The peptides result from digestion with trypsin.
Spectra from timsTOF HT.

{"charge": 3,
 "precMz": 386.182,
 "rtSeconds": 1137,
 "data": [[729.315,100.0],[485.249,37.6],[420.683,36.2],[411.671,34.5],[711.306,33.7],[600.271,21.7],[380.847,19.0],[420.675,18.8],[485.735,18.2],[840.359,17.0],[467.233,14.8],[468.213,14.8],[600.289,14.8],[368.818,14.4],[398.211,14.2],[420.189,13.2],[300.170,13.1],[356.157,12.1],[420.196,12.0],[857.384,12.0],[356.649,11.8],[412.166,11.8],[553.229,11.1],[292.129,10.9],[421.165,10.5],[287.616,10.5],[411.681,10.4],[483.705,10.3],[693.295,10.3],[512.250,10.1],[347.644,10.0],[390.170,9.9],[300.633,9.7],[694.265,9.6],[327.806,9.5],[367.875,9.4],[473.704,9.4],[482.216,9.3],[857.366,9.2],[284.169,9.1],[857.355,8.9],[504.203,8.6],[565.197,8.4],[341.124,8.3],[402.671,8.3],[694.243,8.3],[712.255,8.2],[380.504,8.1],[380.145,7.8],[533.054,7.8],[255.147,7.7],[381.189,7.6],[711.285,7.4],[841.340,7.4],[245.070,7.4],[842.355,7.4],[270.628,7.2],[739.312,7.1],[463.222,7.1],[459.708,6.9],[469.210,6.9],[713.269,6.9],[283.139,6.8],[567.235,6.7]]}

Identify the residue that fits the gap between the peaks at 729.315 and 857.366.
Difference 128.051, in line with glutamine (Q) (residue mass 128.059).

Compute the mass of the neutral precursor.
1155.524 Da, the result of (m/z minus 1.00728) times 3.

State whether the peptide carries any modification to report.
Nope.

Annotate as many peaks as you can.
284.169 -> y2 +HK, 398.211 -> y3 +N, 485.249 -> y4 +S, 600.271 -> y5 +D, 729.315 -> y6 +E, 857.366 -> y7 +Q, 485.735 -> y8++ +L, 300.170 -> b2 +WL, 381.189 -> y3-NH3, 467.233 -> y4-H2O, 468.213 -> y4-NH3, 292.129 -> y5-NH3++, 711.306 -> y6-H2O, 356.157 -> y6-H2O++, 356.649 -> y6-NH3++, 840.359 -> y7-NH3, 420.189 -> y7-H2O++, 420.675 -> y7-NH3++, 380.504 -> precursor-NH3+++

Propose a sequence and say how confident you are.
WLQEDSNHK
Confidence: 0.99

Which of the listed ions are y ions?
y2, y3, y4, y5, y6, y7 and y8.

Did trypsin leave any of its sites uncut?
Zero.

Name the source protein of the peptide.
PD(D/E)XK endonuclease domain-containing protein (NEF87_002783, A0ABY6HSL3), residues 112 to 120.